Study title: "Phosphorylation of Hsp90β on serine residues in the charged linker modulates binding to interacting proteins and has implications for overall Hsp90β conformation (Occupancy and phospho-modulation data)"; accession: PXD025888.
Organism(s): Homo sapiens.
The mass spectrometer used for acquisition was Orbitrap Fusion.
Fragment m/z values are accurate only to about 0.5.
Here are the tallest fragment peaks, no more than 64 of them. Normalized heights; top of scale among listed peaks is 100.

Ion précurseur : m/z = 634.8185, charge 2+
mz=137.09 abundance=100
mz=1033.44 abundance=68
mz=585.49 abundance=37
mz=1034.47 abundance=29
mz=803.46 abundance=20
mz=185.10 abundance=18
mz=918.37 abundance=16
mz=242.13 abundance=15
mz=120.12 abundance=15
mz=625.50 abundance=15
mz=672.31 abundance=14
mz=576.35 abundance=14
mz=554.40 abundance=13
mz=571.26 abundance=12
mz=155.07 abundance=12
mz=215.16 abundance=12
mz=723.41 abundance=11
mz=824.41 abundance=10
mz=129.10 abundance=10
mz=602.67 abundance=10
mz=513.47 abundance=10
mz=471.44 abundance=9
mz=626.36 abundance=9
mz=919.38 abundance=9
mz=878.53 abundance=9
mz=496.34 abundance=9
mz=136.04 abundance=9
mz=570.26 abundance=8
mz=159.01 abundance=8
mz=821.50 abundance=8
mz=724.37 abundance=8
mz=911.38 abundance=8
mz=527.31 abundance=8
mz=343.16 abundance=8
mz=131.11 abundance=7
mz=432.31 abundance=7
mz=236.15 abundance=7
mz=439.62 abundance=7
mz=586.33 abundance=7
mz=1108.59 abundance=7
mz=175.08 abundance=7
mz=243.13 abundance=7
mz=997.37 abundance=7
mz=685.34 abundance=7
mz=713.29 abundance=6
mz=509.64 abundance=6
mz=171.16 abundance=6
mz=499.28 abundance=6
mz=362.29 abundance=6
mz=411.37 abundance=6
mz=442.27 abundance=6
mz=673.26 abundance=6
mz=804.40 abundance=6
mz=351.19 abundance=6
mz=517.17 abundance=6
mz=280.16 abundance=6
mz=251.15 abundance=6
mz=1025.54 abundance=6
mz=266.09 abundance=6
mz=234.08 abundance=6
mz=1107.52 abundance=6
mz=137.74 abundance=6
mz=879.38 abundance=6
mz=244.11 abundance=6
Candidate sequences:
  VK(+8.01)DDMTEVTGR(+10.01)	confident
Elemental formula: C38[13C]12H87N9[15N]6O20S
Share of listed intensity explained: 39%
Backbone bonds with an ion: 10 of 10
Species: Homo sapiens
Stretches of unproven order: none
Peak identities: 185.10 = y1+, 242.13 = y2+, 343.16 = y3+, 442.27 = y4+, 571.26 = y5+, 672.31 = y6+, 803.46 = y7+, 918.37 = y8+, 1033.44 = y9+, 517.17 = y9++, 585.49 = y10++, 236.15 = b2+, 351.19 = b3+, 576.35 = y10-H2O++, 673.26 = y6+ isotope, 804.40 = y7+ isotope, 919.38 = y8+ isotope, 1034.47 = y9+ isotope